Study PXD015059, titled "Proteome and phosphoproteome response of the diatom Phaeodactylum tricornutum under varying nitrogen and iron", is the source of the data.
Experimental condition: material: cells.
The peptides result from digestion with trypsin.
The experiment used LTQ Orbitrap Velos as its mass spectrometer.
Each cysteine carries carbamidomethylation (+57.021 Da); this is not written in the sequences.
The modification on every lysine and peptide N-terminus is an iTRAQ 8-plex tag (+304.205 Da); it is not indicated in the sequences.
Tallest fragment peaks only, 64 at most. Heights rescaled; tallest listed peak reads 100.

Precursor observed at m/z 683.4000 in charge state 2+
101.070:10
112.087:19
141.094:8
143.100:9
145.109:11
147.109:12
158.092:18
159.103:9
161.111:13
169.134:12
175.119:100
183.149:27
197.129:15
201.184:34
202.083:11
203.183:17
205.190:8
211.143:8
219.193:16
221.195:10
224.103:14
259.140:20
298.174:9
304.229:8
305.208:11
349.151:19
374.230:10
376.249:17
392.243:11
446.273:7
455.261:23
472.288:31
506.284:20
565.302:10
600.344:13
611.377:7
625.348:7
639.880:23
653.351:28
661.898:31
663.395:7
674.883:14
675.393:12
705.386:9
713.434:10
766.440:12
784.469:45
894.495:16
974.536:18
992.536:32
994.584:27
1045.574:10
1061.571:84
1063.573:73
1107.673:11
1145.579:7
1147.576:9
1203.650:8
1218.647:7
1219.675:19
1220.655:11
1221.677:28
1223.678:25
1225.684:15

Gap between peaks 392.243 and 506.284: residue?
The spacing of 114.041 matches asparagine (N), whose residue mass is 114.043.

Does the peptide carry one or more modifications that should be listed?
None to report.

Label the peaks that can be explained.
y1 175.119, y4 472.288, y5 600.344, y6 713.434, y8 974.536, b1 392.243, b2 506.284, b3 653.351, b4 766.440, b5 894.495, y1-NH3 158.092, y2-NH3 259.140, y4-NH3 455.261, prec-NH3²⁺ 674.883, internal PVT 298.174, immonium Q 101.070, immonium R-NH3 112.087

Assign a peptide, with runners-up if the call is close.
1. SNFLQPVTR, probability 90%

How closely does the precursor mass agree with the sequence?
Calculation gives m/z 683.3932, hence an error of +9.9 ppm.

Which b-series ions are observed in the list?
b1, b2, b3, b4 and b5.

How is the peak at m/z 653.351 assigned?
m/z 653.351 is b3: the first 3 residues (SNF), charge 1+.

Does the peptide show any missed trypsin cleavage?
Zero missed sites.